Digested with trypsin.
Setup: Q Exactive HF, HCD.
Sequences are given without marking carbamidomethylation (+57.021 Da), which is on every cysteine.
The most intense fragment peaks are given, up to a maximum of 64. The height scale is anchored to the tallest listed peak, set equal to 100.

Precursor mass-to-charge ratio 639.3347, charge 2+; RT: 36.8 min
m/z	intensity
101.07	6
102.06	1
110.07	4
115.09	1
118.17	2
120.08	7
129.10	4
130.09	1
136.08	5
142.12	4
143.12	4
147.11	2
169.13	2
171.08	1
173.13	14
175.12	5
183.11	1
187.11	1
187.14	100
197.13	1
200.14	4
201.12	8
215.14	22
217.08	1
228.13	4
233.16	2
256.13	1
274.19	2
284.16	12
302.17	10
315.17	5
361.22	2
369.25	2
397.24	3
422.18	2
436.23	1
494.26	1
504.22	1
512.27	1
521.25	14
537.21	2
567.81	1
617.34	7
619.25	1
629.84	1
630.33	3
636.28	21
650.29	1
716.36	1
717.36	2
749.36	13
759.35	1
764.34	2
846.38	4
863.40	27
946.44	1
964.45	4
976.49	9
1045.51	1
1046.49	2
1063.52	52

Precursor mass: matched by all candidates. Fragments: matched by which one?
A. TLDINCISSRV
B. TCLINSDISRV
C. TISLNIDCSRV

C, which is TISLNIDCSRV.

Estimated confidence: secure
Peaks accounted for: 274.19 = y2, 361.22 = y3, 521.25 = y4, 636.28 = y5, 749.36 = y6, 863.40 = y7, 976.49 = y8, 1063.52 = y9, 215.14 = b2, 302.17 = b3, 504.22 = y4-NH3, 619.25 = y5-NH3, 846.38 = y7-NH3, 1045.51 = y9-H2O, 1046.49 = y9-NH3, 197.13 = b2-H2O, 284.16 = b3-H2O, 397.24 = b4-H2O, 512.27 = b5-NH3, 187.14 = a2, 630.33 = prec-H2O²⁺, 173.13 = internal-IS-CO, 183.11 = internal-IS-H2O, 200.14 = internal-LN-CO, 201.12 = internal-IS, 228.13 = internal-LN, 315.17 = internal-SLN